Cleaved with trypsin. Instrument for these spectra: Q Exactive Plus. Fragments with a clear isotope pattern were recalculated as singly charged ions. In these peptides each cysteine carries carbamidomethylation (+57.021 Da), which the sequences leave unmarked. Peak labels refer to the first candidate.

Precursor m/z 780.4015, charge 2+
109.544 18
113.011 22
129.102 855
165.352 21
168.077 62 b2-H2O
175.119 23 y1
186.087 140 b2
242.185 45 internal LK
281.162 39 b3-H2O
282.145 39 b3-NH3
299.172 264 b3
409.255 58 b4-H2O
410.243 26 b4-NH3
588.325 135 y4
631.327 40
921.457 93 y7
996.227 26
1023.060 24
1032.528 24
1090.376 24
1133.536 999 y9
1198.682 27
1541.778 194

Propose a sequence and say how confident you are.
QGLKPDAFDYHLR
Estimated confidence: high